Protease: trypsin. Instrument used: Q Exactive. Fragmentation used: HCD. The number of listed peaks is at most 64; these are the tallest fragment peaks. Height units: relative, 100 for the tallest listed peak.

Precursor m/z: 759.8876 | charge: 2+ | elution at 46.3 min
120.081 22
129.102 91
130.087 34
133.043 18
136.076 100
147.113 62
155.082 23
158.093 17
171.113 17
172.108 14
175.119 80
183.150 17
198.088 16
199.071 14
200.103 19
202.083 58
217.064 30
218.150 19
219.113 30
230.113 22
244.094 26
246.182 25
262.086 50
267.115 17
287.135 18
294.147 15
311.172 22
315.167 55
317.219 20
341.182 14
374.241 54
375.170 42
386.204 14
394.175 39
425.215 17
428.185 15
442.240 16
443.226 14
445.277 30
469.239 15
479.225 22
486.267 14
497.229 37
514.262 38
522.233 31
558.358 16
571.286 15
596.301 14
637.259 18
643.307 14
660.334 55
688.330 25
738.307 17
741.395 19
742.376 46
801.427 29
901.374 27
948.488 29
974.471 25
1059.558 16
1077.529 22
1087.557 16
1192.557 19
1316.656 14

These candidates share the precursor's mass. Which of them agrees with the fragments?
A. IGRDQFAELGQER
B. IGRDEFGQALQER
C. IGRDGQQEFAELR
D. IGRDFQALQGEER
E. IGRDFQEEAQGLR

Answer: B (IGRDEFGQALQER). Tally of matched b and y ions: 6 for A, 10 for B, 5 for C, 5 for D and 5 for E.

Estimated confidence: 99%
Peak annotations: [(175.119, "y1 +R"), (801.427, "y7"), (948.488, "y8 +F"), (1077.529, "y9 +E"), (1192.557, "y10 +D"), (171.113, "b2 +IG"), (442.240, "b4 +RD"), (571.286, "b5 +E"), (974.471, "b9"), (1087.557, "b10 +L"), (158.093, "y1-NH3"), (287.135, "y2-NH3"), (425.215, "b4-NH3"), (479.225, "b9-NH3^2"), (1059.558, "a10"), (120.081, "imm(F)")]